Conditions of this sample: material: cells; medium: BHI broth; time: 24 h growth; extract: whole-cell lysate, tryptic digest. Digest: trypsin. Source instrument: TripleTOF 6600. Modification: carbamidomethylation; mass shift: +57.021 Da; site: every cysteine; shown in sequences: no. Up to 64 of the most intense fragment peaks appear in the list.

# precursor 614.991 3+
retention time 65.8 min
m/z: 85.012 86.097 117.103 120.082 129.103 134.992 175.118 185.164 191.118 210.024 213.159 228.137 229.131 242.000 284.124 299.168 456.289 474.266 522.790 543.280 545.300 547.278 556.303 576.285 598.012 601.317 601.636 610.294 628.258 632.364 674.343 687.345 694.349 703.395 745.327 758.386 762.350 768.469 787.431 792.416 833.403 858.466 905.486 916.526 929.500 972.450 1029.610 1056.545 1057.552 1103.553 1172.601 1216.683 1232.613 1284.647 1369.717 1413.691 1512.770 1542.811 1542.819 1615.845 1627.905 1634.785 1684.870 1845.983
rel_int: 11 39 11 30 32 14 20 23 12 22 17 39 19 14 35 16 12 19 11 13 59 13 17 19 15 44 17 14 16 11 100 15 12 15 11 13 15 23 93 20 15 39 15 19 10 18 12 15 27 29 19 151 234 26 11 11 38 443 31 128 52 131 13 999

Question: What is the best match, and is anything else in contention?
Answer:
  VQAPFKDQAALEAEVAR: 0.99

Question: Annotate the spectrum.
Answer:
1615.845  y15
674.343  y6
787.431  y7
545.300  y5
228.137  b2
858.466  y8
86.097  imm. L/I
120.082  imm. F
1057.552  y10
175.118  y1
474.266  y4
1172.601  y11
229.131  y2-NH3
299.168  b3
1056.545  b10
1369.717  b13
929.500  y9

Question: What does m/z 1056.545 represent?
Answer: The signal at m/z 1056.545 corresponds to b10, namely the first 10 residues (VQAPFKDQAA), charge 1+.

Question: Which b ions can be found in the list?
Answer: b2, b3, b10 and b13.

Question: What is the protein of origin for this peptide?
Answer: NH(3)-dependent NAD(+) synthetase (nadE, A0A5E6X008), residues 14 to 30 (not unique: other genes encoding it, 1).